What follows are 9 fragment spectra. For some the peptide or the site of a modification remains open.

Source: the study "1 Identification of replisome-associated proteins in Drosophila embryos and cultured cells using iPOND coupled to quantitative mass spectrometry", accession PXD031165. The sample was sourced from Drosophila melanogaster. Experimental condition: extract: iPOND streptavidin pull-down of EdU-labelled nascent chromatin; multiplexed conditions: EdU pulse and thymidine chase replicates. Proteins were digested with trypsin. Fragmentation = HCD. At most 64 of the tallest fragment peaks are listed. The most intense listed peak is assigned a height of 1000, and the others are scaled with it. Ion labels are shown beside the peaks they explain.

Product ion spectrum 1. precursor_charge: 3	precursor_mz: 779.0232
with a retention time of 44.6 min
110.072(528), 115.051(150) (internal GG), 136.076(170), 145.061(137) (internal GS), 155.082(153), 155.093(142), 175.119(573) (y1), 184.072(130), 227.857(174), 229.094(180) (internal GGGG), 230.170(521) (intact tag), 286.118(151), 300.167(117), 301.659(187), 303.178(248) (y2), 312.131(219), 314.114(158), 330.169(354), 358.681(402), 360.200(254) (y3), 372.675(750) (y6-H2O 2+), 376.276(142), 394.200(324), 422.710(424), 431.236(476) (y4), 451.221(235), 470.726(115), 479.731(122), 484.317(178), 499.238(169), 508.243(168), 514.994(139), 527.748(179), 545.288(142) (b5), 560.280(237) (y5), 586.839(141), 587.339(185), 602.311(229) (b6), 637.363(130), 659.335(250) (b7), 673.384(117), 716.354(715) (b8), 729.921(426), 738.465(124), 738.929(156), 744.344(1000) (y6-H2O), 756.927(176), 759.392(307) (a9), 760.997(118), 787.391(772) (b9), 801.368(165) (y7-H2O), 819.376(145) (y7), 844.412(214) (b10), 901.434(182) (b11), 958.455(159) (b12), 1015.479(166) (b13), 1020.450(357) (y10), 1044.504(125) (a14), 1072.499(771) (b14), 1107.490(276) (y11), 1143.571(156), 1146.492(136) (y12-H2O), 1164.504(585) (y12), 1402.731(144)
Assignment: (tmt)-SGGGGGGGAGGGGGVGSGGSGW(ox)EAGQR
Match confidence: 75%

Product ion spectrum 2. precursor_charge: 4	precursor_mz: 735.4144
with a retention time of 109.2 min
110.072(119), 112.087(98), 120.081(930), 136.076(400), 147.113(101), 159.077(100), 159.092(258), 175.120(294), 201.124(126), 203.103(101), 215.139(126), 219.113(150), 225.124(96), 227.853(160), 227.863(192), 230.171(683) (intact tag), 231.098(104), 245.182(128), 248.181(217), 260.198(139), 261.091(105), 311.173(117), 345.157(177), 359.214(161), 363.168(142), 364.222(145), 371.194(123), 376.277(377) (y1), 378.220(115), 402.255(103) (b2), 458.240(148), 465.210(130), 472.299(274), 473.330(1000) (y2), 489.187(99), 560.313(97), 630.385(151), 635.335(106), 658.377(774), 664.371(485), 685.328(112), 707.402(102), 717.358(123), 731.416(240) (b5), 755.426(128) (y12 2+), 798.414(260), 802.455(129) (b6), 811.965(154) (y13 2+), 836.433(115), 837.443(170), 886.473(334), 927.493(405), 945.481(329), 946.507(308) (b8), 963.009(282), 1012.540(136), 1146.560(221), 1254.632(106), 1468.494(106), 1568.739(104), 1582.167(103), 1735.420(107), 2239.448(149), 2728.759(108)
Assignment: (tmt)-TAITDASGVASLLTTAEAVVTEIPK(tmt) with a sodium ion in place of a proton (+21.982 Da); the site is not settled
Match confidence: 40%

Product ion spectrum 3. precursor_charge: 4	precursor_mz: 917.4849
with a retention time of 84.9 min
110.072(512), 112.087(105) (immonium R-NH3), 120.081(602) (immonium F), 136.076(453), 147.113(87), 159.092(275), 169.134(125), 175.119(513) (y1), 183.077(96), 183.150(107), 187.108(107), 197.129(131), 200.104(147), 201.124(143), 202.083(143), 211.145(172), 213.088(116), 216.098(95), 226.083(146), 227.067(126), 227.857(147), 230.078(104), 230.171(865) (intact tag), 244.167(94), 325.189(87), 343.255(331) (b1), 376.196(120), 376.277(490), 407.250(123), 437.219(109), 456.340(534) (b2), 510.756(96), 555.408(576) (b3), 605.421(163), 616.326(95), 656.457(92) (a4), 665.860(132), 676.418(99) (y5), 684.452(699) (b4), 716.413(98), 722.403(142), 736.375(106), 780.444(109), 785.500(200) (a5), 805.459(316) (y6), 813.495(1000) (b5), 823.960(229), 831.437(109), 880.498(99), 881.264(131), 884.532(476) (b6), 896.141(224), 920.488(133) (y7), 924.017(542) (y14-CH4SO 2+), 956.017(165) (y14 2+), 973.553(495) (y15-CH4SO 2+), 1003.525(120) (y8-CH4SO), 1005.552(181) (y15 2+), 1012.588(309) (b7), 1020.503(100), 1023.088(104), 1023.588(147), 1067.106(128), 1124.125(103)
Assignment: (tmt)-LIVEEAQNDDNSVVSLSQAK(tmt)M(ox)DELQLFR as its M+1 isotope
Match confidence: 90%

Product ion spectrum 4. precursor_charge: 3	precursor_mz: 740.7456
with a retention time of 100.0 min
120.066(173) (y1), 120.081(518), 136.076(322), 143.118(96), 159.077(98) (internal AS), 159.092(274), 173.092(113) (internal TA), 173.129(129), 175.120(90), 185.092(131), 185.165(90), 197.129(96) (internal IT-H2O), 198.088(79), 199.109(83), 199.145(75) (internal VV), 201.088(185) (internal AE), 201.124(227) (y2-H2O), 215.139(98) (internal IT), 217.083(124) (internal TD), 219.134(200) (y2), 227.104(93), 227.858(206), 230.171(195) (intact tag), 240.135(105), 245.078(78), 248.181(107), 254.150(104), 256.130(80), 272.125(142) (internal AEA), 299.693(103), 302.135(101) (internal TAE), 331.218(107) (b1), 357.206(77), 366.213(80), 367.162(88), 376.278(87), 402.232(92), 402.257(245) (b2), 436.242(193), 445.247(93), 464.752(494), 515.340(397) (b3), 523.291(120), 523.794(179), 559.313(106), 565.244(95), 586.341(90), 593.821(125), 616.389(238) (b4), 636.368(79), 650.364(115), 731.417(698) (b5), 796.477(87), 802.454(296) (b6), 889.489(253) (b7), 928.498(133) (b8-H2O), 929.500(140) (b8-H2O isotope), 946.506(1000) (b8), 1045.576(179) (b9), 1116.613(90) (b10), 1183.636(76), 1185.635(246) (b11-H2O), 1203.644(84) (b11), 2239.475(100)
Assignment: (tmt)-TAITDASGVASLLTTAEAVVT
Match confidence: 99%

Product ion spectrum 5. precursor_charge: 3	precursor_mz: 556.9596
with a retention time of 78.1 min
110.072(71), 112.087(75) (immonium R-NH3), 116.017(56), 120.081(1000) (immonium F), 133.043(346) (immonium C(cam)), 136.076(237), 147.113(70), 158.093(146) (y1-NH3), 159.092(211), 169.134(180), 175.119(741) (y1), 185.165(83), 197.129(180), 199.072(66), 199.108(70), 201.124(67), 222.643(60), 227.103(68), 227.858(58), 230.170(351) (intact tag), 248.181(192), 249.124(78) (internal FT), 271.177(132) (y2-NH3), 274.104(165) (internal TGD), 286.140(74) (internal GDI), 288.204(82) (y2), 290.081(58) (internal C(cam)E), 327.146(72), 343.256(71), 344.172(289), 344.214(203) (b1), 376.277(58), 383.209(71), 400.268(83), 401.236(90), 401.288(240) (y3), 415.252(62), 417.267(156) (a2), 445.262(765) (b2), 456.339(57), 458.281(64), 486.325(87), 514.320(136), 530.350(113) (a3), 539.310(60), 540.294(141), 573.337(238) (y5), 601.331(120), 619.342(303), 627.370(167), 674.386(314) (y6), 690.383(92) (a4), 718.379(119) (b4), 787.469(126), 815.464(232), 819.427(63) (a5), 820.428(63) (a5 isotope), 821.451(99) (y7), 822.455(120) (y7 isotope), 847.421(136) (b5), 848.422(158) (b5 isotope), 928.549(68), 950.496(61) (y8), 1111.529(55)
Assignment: (tmt)-NTLC(cam)EFTGDILR as its M+1 isotope
Match confidence: 99%

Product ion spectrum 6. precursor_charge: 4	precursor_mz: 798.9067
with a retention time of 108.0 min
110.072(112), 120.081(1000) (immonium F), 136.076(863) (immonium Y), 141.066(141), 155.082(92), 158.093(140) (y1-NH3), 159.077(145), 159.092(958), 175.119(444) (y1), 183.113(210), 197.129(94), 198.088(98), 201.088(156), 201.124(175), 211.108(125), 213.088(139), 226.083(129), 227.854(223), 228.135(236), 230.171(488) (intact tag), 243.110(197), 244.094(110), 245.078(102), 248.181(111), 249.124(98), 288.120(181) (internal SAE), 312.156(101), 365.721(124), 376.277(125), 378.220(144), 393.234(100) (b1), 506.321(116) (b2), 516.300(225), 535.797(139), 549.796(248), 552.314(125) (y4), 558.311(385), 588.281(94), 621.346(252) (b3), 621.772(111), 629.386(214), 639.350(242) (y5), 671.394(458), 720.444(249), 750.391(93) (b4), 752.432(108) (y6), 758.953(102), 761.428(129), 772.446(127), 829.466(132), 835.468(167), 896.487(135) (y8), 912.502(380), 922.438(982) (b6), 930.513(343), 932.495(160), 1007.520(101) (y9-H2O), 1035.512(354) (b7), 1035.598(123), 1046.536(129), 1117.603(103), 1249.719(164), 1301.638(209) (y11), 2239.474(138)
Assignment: (tmt)-YLDEGDLISAEVQNIFEEGSLSLYTR as its M+2 isotope
Match confidence: 90%

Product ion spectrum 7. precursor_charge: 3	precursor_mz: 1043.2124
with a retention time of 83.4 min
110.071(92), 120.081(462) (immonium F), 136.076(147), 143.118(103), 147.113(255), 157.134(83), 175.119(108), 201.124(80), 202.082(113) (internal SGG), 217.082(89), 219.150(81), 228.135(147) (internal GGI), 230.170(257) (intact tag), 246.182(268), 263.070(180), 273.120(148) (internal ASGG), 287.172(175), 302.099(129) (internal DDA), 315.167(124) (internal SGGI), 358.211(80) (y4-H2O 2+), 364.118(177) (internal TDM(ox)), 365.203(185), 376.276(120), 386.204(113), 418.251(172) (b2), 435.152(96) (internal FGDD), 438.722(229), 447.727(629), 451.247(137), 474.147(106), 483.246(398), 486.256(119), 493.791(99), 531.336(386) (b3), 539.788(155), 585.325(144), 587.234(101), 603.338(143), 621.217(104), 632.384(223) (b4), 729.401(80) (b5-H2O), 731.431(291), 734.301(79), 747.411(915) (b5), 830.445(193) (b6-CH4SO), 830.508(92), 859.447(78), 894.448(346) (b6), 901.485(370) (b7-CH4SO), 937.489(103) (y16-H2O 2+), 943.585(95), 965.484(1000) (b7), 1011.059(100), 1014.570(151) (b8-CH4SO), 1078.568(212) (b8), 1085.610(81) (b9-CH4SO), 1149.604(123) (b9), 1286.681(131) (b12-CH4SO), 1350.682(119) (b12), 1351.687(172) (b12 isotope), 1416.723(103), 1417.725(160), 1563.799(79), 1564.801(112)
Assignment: (tmt)-STLTDM(ox)AIASGGIVFGDDADLVK(tmt)LED
Match confidence: 90%

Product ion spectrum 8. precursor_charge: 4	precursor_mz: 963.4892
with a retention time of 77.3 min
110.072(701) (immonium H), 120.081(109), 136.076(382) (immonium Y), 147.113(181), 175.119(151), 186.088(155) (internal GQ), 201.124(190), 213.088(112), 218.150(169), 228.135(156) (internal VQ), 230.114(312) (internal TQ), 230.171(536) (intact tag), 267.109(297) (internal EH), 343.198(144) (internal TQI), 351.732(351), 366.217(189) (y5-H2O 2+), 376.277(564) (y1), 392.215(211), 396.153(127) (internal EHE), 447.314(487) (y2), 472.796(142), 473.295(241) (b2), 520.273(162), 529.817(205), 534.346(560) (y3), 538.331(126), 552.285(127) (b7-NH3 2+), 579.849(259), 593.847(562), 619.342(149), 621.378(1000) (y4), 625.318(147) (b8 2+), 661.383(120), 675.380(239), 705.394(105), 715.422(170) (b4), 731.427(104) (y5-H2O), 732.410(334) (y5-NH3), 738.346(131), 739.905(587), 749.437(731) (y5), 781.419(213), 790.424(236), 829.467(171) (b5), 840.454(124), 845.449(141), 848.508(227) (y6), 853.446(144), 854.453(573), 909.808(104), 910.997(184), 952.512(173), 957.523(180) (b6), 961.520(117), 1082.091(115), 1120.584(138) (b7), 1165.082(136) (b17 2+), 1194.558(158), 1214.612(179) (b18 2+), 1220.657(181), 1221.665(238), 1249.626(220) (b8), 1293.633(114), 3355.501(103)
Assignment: K(tmt)DIENQYETQITQIEHEVSSSGQEVQSSAK(tmt)
Match confidence: 75%
Not ruled out: (tmt)-KDIENQYETQITQIEHEVSSSGQEVQSSAK(tmt) (15%)
Too few site-determining ions to place the modification firmly.

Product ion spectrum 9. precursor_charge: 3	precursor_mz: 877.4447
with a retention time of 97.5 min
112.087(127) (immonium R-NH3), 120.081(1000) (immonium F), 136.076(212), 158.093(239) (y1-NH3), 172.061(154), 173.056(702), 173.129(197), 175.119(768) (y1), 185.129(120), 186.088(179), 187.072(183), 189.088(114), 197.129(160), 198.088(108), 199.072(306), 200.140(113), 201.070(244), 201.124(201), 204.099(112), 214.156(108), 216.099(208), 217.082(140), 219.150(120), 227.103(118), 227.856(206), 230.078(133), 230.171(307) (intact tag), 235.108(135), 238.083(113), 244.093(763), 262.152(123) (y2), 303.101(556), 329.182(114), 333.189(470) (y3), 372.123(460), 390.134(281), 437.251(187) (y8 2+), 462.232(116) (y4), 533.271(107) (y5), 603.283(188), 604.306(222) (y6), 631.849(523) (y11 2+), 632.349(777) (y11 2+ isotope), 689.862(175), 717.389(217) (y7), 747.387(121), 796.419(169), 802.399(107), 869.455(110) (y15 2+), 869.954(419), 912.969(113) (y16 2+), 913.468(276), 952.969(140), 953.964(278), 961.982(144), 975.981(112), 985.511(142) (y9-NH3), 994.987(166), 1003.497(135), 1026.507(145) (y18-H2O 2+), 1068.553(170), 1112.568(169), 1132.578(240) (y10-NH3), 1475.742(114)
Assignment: (tmt)-MSIMNSFVNDIFERIAAEASR
Match confidence: 99%